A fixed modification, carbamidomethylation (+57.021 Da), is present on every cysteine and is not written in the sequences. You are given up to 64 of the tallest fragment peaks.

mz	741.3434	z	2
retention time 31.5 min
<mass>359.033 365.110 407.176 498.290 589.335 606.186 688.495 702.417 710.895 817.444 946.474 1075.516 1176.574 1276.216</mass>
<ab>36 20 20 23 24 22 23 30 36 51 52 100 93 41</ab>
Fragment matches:
ion	m/z
y9	1075.516
y10	1176.574
y8	946.474
y7	817.444
y6	702.417
y5	589.335
Shortlist:
  ASM[Oxidation]TEEDLTELAR (0.99)
Monoisotopic mass: 1480.6715 Da | Precursor error: +0.5 ppm | Matched intensity: 61% | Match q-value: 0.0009 | Precursor neutral mass: 1480.672 Da

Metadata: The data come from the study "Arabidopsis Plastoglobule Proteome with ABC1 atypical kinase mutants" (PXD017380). Sample source (organism): Arabidopsis thaliana. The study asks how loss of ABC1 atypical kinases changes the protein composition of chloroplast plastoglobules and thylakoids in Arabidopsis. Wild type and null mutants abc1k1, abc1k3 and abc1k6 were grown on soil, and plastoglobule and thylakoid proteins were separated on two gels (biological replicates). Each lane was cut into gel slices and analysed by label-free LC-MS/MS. Experimental condition: strain: Col-0; time: 2.5 weeks growth; medium: soil, 16 hour photoperiod. Protein digestion was performed with trypsin. MS/MS acquired on Q Exactive.